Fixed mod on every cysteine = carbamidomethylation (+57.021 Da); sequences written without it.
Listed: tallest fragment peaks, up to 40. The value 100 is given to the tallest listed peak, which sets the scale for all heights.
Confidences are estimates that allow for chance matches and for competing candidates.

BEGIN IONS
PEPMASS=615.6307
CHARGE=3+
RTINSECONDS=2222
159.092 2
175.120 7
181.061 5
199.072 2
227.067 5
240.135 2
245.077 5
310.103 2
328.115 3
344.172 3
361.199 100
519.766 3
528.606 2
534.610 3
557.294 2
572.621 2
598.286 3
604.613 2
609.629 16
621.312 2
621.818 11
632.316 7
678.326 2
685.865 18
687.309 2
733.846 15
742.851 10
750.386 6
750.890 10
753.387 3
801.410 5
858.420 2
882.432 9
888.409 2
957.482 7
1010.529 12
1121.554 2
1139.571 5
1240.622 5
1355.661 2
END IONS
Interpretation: EDTEKERPVEVGDWR [very strong]
Modified residues: none
Elemental formula: C78H121N23O29
Calculated mass: 1843.8701 Da
Intensity explained: 77%
Source protein: Troponin I, slow skeletal muscle (Tnni1, Q9WUZ5)
Taxon: Mus musculus
Neutral mass: 1843.870 Da
Peak labels:
175.120 → y1 +R
361.199 → y2 +W
632.316 → y5 +VGD
957.482 → y8 +PVE
557.294 → y9^2 +R
621.818 → y10^2 +E
685.865 → y11^2 +K
750.386 → y12^2 +E
858.420 → y14^2 +DT
572.621 → y14^3
245.077 → b2 +ED
888.409 → b7
742.851 → b13^2
344.172 → y2-17
227.067 → b2-18
328.115 → b3-18
598.286 → b10-18^2
733.846 → b13-18^2
609.629 → precursor-18^3
159.092 → Imm-W
750.890 → y12^2 M+1

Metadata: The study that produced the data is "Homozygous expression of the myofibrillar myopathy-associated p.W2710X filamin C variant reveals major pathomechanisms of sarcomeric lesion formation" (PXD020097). Source species: Mus musculus. Recorded for this sample: material: soleus muscle fiber sarcoplasm, laser-microdissected; extract: tryptic digest. Proteins were subjected to digestion with trypsin. Data were collected on Q Exactive.